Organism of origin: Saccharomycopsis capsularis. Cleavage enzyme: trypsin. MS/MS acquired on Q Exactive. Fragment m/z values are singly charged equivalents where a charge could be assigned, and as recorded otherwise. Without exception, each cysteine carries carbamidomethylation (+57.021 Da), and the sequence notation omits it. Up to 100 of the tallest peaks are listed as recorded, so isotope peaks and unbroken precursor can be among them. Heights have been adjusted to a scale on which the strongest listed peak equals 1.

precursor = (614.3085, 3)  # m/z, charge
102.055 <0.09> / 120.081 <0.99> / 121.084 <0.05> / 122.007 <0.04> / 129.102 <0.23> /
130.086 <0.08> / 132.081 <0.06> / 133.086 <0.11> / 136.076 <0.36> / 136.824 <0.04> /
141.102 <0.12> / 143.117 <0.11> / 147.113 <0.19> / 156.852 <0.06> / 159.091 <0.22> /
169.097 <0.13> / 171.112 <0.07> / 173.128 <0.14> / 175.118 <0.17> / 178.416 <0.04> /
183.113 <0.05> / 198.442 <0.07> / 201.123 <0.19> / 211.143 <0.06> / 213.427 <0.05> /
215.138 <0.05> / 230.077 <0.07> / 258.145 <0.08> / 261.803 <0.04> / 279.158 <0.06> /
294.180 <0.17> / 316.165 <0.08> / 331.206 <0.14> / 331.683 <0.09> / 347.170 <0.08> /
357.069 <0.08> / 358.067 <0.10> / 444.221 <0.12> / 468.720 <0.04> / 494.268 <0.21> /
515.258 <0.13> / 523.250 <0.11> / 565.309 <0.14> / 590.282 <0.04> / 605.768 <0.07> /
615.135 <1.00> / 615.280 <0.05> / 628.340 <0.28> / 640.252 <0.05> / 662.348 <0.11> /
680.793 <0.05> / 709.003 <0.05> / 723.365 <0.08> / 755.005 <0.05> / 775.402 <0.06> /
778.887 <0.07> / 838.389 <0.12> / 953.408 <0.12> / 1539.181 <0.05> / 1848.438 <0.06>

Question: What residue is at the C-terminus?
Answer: K (lysine).

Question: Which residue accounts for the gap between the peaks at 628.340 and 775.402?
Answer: The residue matching the gap of 147.062 is phenylalanine (F), residue mass 147.068.

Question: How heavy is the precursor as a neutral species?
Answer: 1839.904 Da, calculated as (m/z − 1.00728) × 3.

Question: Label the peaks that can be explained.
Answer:
  147.113 y1+
  294.180 y2+
  523.250 y4+
  723.365 y6+
  838.389 y7+
  953.408 y8+
  211.143 b2+
  628.340 b6+
  775.402 b7+
  129.102 y1-H2O+
  130.086 y1-NH3+
  316.165 internal-PAF
  347.170 internal-AFQ
  444.221 internal-PAFQ
  515.258 internal-PAFQA
  120.081 F immonium
  121.084 F immonium M+1

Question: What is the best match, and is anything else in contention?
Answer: LPAFQAFIDDSINDFK (secure, 99%)

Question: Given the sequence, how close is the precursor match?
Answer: Error in ppm: -0.3 (calculated m/z 614.3087).

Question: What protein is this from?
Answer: V-type proton ATPase subunit D (DASC09_036970, A0AAV5QNI3, Saccharomycopsis crataegensis), residues 110 to 125.